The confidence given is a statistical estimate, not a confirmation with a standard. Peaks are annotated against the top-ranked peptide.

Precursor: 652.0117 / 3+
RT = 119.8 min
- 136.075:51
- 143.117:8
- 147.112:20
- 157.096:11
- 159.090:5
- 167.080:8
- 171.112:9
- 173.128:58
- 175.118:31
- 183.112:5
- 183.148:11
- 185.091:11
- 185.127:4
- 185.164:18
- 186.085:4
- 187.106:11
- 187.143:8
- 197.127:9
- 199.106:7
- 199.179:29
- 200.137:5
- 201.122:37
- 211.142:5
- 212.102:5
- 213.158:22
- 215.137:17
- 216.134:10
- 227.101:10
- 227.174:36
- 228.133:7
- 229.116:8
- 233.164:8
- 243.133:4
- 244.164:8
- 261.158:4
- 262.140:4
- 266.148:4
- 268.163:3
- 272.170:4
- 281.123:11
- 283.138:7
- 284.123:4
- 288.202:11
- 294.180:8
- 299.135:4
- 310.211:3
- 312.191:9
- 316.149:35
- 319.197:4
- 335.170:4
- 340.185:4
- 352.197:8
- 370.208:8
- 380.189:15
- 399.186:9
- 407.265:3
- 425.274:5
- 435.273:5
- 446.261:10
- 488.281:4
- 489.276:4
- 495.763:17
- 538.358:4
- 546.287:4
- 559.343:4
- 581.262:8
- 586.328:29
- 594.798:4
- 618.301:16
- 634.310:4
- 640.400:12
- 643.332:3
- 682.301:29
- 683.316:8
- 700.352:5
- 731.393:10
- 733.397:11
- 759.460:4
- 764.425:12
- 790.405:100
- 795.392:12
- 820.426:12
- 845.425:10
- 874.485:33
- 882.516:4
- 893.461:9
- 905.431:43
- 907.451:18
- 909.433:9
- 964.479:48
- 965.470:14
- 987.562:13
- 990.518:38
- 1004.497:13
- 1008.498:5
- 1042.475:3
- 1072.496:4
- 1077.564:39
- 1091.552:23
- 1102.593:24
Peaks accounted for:
* 147.112 = y1+ +K
* 319.197 = y3+ +TA
* 581.262 = y5+ +M[+15.9949]D
* 682.301 = y6+ +T
* 795.392 = y7+ +L
* 909.433 = y8+ +N
* 1072.496 = y9+ +Y
* 216.134 = b2+ +SK
* 157.096 = b3++ +P
* 640.400 = b6+ +LTL
* 882.516 = b8+ +LE
* 200.137 = y2-H2O+
* 201.122 = y2-NH3+
* 731.393 = y7-CH4SO+
* 1008.498 = y9-CH4SO+
* 199.106 = b2-NH3+
* 312.191 = b6-NH3++
* 136.075 = Y immonium
Possible sequences: {"SKPLTLLEYNLTM[+15.9949]DTAK": 0.99}
Mods: oxidation on M13
Bond coverage: 10 of 16
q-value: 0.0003
Protein match: WD repeat-containing protein 7 (Wdr7, Q920I9)
Protein positions: 785-801
Measured neutral mass: 1953.013 Da
Likely interfering peptide: GGPSVDPEELFR, 2+, precursor 651.82. Ions: y1+ 175.118, b3+ 212.102, b4+ 299.135, y3+ 435.273, y6+ 790.405, y7+ 905.431, y8+ 1004.497

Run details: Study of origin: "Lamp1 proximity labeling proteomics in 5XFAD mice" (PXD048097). The analysed material came from Mus musculus. Proximity-labeled proteins enriched, separated by gel; gel slices reduced (DTT), alkylated (iodoacetamide), trypsin-digested in-gel, peptides extracted with 80% ACN/0.1% TFA; LC-MS/MS on Q Exactive. Conditions of this sample: treatment: proximity labeling with Lamp1 bait. Proteins were digested with trypsin. Mass spectrometer Q Exactive, fragmentation HCD.